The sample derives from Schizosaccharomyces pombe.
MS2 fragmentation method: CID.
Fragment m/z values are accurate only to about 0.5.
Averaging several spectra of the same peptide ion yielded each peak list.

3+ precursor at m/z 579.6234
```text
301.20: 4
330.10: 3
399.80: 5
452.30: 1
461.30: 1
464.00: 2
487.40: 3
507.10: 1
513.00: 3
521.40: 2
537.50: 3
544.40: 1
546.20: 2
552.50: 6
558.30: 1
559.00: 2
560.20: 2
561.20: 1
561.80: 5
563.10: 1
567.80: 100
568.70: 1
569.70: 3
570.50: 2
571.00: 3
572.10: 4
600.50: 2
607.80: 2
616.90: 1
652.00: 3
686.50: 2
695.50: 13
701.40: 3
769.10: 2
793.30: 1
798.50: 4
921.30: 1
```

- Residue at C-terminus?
  K, that is, lysine.

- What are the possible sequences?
  * EAM[Oxidation]SC[Carbamidomethyl]TDKPTLINLK	99%

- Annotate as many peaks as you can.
  487.40 is y4 | 701.40 is y6 | 798.50 is y7 | 399.80 is y7^2 | 572.10 is y10^2 | 652.00 is y11^2 | 695.50 is y12^2 | 330.10 is b3-H2O

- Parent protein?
  Probable transketolase (SPBC2G5.05, Q9URM2), residues 238 to 252.

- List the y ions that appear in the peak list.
  y4, y6, y7, y10, y11 and y12.